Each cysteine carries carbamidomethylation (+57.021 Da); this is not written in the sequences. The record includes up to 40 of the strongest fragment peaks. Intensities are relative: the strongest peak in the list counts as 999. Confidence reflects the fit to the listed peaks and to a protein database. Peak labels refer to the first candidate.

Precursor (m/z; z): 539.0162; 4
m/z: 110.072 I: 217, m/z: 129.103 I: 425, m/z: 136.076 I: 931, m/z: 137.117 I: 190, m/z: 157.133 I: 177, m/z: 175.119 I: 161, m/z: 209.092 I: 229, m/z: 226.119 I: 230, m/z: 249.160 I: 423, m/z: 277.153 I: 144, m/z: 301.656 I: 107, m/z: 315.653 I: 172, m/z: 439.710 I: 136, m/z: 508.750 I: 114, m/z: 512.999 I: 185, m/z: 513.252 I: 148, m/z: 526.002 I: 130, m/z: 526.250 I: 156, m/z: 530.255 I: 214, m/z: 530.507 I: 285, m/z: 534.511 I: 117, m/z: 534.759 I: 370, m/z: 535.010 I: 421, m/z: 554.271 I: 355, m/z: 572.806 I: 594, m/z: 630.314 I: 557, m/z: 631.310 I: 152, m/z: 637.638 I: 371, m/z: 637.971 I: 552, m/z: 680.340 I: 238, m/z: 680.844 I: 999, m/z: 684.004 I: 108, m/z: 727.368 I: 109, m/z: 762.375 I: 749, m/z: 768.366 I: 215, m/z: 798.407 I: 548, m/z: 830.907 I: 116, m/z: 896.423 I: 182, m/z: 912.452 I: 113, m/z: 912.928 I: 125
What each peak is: 175.12 (y1), 572.81 (y9^2), 630.31 (y10^2), 680.84 (y11^2), 762.38 (y12^2), 830.91 (y13^2), 554.27 (y13^3), 637.64 (y15^3), 680.34 (y16^3), 315.65 (b5^2), 226.12 (b2-17), 534.51 (precursor-18^4), 534.76 (precursor-17^4), 110.07 (H immonium), 136.08 (Y immonium), 535.01 (precursor-17^4 M+1), 637.97 (y15^3 M+1)
Potential peptides:
1. NKSYHYTDSLLQRENER - confident, 99%
PTMs: none
Chemical formula: C91H141N29O32
Calculated mass: 2152.0297 Da
Precursor error: +2.8 ppm
Bonds covered: 8 of 16
From protein: Synemin (SYNM, O15061)
Protein's organism: Homo sapiens
Observed mass: 2152.036 Da

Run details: The sample under study is from Homo sapiens. Sample conditions: material: prostate tissue, FFPE radical prostatectomy; extract: whole cell protein extract, FASP digest; method: super-SILAC spike-in, SAX fractionation, Q Exactive. For digestion, trypsin was used. Ions fragmented via HCD.